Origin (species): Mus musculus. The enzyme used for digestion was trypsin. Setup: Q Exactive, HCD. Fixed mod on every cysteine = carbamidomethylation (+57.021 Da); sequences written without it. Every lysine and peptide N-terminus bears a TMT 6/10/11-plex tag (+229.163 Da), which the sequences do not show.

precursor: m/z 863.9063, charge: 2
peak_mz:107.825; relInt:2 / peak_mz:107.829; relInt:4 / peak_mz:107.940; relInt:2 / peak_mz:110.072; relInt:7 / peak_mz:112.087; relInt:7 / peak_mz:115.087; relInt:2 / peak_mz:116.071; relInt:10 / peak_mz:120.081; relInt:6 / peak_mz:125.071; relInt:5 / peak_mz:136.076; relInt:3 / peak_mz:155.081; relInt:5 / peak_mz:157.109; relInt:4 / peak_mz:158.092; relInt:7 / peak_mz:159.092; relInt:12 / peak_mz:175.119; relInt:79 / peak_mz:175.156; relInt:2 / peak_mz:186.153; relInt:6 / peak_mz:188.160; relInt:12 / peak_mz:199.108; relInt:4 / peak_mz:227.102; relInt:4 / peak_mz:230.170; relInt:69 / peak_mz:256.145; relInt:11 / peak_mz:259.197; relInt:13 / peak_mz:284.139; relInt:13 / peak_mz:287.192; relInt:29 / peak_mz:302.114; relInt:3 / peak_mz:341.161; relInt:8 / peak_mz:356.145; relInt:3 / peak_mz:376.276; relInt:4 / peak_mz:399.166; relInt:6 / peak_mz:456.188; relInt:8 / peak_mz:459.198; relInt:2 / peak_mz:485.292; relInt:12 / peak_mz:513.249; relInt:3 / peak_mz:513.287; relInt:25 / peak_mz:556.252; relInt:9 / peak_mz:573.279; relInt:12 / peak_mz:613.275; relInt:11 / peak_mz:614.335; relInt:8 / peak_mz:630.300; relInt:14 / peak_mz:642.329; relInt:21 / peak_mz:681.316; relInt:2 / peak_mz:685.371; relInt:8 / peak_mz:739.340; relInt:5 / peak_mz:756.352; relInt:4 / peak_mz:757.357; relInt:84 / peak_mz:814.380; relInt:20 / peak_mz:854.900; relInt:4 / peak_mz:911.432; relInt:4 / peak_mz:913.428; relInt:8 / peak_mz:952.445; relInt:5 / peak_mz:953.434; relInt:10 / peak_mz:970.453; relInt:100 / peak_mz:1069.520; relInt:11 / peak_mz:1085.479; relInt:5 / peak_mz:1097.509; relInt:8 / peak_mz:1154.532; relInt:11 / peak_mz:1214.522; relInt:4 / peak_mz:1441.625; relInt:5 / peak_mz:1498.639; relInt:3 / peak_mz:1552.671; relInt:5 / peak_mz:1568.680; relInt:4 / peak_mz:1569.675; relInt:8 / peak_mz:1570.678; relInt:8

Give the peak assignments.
{"175.119": "y1 +R", "573.279": "y4 +PWD", "630.300": "y5 +G", "913.428": "y7 +PW", "970.453": "y8 +G", "1085.479": "y9 +D", "1214.522": "y10 +E", "287.192": "b1 +G", "513.287": "b3 +PE", "642.329": "b4 +E", "757.357": "b5 +D", "814.380": "b6 +G", "911.432": "b7 +P", "1097.509": "b8 +W", "1154.532": "b9 +G", "157.109": "y1-H2O", "158.092": "y1-NH3", "459.198": "y3-NH3", "556.252": "y4-NH3", "613.275": "y5-NH3", "952.445": "y8-H2O", "953.434": "y8-NH3", "739.340": "b5-H2O", "259.197": "a1", "485.292": "a3", "614.335": "a4", "1069.520": "a8", "854.900": "precursor-H2O^2+", "155.081": "int(GP)", "199.108": "int(PE-CO)", "227.102": "int(PE)", "256.145": "int(PW-CO)", "284.139": "int(PW)", "302.114": "int(WD)", "341.161": "int(GPW)", "356.145": "int(PEE)", "399.166": "int(PWD)", "456.188": "int(DGPW)", "112.087": "R-NH3 immonium", "159.092": "W immonium", "230.170": "intact tag"}

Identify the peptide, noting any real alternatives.
* GPEEDGPWGPWDR: firm

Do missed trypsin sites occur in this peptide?
It has none.

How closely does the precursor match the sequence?
+1.8 ppm, based on a calculated m/z of 863.9048.

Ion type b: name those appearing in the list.
b1, b3, b4, b5, b6, b7, b8 and b9.